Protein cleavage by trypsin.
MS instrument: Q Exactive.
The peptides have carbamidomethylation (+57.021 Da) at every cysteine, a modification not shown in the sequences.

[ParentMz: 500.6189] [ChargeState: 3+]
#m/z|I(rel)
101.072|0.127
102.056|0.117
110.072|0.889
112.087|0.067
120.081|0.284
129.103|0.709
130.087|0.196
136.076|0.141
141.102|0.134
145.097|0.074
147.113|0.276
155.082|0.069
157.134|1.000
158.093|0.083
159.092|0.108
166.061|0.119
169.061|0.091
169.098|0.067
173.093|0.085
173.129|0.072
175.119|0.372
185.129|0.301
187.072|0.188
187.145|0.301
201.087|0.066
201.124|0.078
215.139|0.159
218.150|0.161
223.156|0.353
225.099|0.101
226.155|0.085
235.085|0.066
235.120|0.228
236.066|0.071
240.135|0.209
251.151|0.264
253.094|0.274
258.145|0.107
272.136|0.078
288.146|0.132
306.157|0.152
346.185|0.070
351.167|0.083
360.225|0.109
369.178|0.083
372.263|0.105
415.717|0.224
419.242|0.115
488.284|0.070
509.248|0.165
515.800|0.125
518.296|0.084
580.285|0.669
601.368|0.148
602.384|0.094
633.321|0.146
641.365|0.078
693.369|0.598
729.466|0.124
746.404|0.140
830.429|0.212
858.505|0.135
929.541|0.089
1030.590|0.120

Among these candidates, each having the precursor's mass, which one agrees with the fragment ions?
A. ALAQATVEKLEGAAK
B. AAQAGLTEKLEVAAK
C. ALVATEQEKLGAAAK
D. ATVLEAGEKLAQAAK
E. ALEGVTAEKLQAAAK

E

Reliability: 0.99
Identified fragments: 101.072 is imm(Q); 102.056 is imm(E); 129.103 is y1-H2O; 130.087 is y1-NH3; 145.097 is y3++; 147.113 is y1; 157.134 is a2; 185.129 is b2; 201.124 is y2-NH3; 218.150 is y2; 240.135 is int. GVT-H2O; 258.145 is int. GVT; 360.225 is y4; 488.284 is y5; 515.800 is y10++; 601.368 is y6; 729.466 is y7; 858.505 is y8; 929.541 is y9; 1030.590 is y10